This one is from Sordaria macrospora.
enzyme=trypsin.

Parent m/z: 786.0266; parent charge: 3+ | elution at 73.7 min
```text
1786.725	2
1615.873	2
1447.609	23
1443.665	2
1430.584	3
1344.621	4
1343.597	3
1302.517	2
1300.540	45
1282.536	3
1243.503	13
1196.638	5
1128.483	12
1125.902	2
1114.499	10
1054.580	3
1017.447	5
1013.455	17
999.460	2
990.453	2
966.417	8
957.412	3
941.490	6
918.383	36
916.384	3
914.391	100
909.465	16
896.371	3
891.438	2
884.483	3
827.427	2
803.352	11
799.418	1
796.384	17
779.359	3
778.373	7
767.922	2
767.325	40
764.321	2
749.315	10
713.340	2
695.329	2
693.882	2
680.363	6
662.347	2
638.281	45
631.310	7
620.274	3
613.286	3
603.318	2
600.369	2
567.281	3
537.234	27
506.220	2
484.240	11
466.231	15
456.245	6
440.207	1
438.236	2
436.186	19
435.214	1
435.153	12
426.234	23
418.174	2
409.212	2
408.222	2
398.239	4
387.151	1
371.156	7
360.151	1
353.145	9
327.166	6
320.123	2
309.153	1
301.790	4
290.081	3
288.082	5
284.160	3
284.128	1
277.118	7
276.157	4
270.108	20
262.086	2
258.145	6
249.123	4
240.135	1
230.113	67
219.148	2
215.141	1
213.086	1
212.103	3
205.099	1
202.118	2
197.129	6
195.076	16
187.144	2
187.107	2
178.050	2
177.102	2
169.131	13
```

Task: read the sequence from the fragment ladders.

Neutral precursor mass: 2355.058 Da, from m/z 786.0266 at charge 3+.

For the y series, read from the C-terminus and start from water plus a proton (19.018):
y2 276.157: +257.139 = tentatively E + K, or R + T, order unknown
y3 436.186: +160.029 = C(+57.02)
y4 537.234: +101.048 = T
y5 638.281: +101.047 = T
y6 767.325: +129.044 = E
y7 914.391: +147.066 = F
y8 1013.455: +99.064 = V
y9 1128.483: +115.028 = D
y10 1243.503: +115.020 = D
y11 1300.540: +57.037 = G
y12 1447.609: +147.069 = F
The whole peptide (MH+) lies 908.46 above the last y ion, matching a stretch that the mass alone does not identify

b fragments, read from the N-terminus, starting with one proton (1.007):
b2 230.113: +229.106 = tentatively Q + T, order unknown
b3 327.166: +97.053 = P
b4 426.234: +99.068 = V
b 695.329: +269.095 = a stretch that the mass alone does not identify
b 796.384: +101.055 = T
b 909.465: +113.081 = L/I
b 1343.597: +434.132 = a stretch that the mass alone does not identify

Result: <gap 229.106>PV<gap 269.095>TLFGDDVFETTC[Carbamidomethyl]<gap 257.139>, incomplete where a mass is shown. Any L could be I.

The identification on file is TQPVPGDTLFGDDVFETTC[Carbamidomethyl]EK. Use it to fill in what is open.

229.106 Da is TQ, whose residues add up to 229.106.
269.095 Da is PGD, whose residues add up to 269.101.
257.139 Da is EK, whose residues add up to 257.138.
Whole peptide: calculated 2355.058 Da, measured 2355.058.

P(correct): 99%
Interpreted peaks:
914.391: y7
230.113: b2
638.281: y5
1300.540: y11
767.325: y6
537.234: y4
1447.609: y12
426.234: b4
270.108: internal-PGD
436.186: y3
1013.455: y8
796.384: b8
909.465: b9
466.231: internal-PVPGD
1243.503: y10
1128.483: y9
435.153: internal-FGDD
484.240: internal-PGDTL
749.315: y6-H2O
277.118: internal-FE
371.156: internal-PGDT
631.310: internal-PGDTLF
778.373: b8-H2O
327.166: b3
258.145: y2-H2O
197.129: internal-PV
288.082: internal-GDD
276.157: y2
398.239: a4
249.123: internal-FE-CO
957.412: y17-NH3(2+)
896.371: y7-H2O
1343.597: b13
567.281: internal-PVPGDT
290.081: internal-C[Carbamidomethyl]E
212.103: b2-H2O
1282.536: y11-H2O
1430.584: y12-NH3
779.359: b8-NH3
620.274: y5-H2O
695.329: b7
408.222: b4-H2O
202.118: a2
320.123: internal-FGD
177.102: internal-FG-CO
418.174: y3-H2O
187.144: internal-TL-CO
262.086: internal-TC[Carbamidomethyl]
409.212: b4-NH3
387.151: internal-GDDV
215.141: internal-TL
309.153: b3-H2O
205.099: internal-FG
213.086: b2-NH3